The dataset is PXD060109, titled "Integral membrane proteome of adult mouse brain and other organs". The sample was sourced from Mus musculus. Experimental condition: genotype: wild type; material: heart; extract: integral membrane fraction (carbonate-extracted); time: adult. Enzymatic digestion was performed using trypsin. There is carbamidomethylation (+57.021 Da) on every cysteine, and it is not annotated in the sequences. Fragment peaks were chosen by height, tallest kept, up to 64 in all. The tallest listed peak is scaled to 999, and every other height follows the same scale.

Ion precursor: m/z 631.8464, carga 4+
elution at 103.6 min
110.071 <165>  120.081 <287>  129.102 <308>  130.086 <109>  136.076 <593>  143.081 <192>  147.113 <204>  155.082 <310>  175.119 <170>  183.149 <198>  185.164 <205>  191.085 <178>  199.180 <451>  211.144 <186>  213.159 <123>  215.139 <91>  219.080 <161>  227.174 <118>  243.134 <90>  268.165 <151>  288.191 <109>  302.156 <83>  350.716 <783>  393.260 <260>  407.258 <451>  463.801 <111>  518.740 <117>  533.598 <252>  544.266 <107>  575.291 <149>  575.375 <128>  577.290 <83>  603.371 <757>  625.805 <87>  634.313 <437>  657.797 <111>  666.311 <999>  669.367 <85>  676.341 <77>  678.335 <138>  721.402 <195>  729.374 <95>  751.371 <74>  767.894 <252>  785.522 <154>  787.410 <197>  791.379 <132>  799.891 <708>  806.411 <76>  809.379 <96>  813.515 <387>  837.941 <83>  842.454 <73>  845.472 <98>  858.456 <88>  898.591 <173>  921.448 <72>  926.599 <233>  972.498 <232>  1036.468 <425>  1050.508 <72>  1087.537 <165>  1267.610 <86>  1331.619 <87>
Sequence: HRIPVPILPGLPM(ox)N(deam)NHGNYIVR 75%; alternatively HRIPVPILPGLP(ox)MN(deam)NHGNYIVR 15%; alternatively HRIPVPILPGLPM(ox)NN(deam)HGNYIVR 5%
These differ only in where the modification sits.
Precursor neutral mass: 2523.356 Da
Interpreted peaks (first sequence): 110.071 H immonium; 136.076 Y immonium; 155.082 internal-PG; 175.119 y1+; 183.149 internal-IP-CO; 185.164 internal-IV-CO; 199.180 internal-IL-CO; 211.144 internal-IP; 213.159 internal-IV; 227.174 internal-IL; 268.165 internal-LPG; 350.716 b6++; 407.258 b3+; 463.801 b8++; 533.598 y14+++; 544.266 y9++; 575.375 a5+; 603.371 b5+; 634.313 y11-CH4SO++; 657.797 y11-NH3++; 666.311 y11++; 721.402 y6+; 751.371 y13++; 767.894 y14-CH4SO++; 791.379 y14-NH3++; 799.891 y14++; 813.515 b7+; 858.456 y7+; 926.599 b8+; 972.498 y8+; 1087.537 y9+; 1331.619 y11+